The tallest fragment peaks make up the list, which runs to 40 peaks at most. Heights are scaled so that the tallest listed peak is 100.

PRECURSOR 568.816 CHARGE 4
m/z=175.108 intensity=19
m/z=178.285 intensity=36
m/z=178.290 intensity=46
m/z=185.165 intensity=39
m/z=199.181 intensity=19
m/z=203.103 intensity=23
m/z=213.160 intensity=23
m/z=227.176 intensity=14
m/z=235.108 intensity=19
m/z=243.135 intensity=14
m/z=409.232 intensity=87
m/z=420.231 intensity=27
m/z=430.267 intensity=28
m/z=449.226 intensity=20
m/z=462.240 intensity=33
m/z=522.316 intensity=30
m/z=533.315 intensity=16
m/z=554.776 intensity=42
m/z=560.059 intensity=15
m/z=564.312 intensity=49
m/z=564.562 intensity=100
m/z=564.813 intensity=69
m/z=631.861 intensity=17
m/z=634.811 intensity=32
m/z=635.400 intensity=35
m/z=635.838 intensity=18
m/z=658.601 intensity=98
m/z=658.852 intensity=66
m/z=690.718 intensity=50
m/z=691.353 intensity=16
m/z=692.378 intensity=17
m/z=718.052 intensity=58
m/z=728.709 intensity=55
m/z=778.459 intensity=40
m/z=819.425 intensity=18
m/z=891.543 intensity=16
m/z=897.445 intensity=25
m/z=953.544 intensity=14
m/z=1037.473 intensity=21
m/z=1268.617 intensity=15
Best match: TTNTHTLQIEEILE[+14.0157]LLPHR [fairly confident]
Monoisotopic mass: 2271.2223 Da
Explained intensity: 51%
From protein: 3-hydroxyacyl-[acyl-carrier-protein] dehydratase FabZ (fabZ, P0A6Q8)
Location: 2-20
Taxon: Escherichia coli
Precursor neutral mass: 2271.235 Da
Residues the ladder does not order: N3-Q8, P17-R19
Peak annotations:
y3 409.232
y4 522.316
y5 635.400
y6 778.459
y7 891.543
y10^2 631.861
y17^3 690.718
b2 203.103
b8 897.445
b8^2 449.226
b11 1268.617
b11^2 634.811
b12^2 691.353
b14^2 819.425
a2 175.108
p-H2O^4 564.312
p-NH3^4 564.562
internal IL-CO 199.181
internal IL 227.176
internal IE 243.135
p-NH3^4 M+1 564.813

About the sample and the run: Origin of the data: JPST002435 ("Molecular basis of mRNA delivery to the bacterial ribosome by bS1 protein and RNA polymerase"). The sample was sourced from Escherichia coli. Whole-cell cross-linking of E. coli, RpoB pull-down, digestion, peptide size-exclusion chromatography fractionation; LC-MS/MS on Orbitrap Fusion Lumos. Experimental condition: fraction: peptide SEC fraction 8. Proteins were proteolysed with trypsin. The mass spectrometer used was Orbitrap Fusion Lumos, with HCD as the fragmentation method.